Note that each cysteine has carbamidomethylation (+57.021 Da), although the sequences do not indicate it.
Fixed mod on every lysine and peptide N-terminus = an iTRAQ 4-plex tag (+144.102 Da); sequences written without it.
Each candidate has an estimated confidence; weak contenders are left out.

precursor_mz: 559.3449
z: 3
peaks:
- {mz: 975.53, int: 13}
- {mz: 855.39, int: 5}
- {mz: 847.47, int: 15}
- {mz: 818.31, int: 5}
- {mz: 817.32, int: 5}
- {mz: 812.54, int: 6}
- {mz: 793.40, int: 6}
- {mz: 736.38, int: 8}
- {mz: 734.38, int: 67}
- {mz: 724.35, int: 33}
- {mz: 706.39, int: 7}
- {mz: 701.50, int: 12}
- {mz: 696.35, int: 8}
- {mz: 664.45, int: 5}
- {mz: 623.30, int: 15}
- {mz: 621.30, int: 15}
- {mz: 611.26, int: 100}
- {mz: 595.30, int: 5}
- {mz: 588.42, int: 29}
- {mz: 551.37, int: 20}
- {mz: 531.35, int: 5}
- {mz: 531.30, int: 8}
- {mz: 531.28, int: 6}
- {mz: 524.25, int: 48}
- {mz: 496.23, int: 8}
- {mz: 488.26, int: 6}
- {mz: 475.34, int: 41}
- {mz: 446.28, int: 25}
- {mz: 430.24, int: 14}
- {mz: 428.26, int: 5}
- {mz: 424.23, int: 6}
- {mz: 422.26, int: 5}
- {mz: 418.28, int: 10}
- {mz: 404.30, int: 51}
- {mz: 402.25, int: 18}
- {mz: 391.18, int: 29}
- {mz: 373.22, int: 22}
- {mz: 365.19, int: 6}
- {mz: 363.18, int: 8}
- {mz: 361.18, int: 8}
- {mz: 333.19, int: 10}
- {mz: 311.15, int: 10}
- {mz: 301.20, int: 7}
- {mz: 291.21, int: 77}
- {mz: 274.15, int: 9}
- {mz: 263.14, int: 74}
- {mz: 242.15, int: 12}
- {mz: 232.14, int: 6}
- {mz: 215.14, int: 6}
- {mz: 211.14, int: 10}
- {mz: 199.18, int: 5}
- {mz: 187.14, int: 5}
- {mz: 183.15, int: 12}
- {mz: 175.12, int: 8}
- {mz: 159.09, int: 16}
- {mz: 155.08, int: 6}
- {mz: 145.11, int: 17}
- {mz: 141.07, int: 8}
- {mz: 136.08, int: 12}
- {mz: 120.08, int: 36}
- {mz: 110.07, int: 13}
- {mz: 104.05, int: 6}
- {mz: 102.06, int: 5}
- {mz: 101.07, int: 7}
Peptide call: SEYPIIQLLALK (secure, 99%)
Molecular formula: C74[13C]6H134N16[15N]2O20; Monoisotopic mass: 1675.0164 Da; Matched intensity: 41%; Cleavages seen: 11 of 11; Taxon: Mus musculus; Measured neutral mass: 1675.013 Da; Residues whose order the peaks leave open: none
Annotated peaks: 101.07 is Imm-Q; 102.06 is Imm-E; 136.08 is Imm-Y; 145.11 is cleaved tag; 232.14 is b1; 291.21 is y1; 333.19 is a2; 361.18 is b2; 404.30 is y2; 475.34 is y3; 524.25 is b3; 588.42 is y4; 621.30 is b4; 701.50 is y5; 706.39 is a5; 734.38 is b5; 812.54 is y6-NH3; 847.47 is b6; 975.53 is b7

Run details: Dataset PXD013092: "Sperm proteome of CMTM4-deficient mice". Source species: Mus musculus. The sample: material: sperm; itraq mix: Cmtm4 knockout and wild type. Digested with trypsin. MS used: Q Exactive.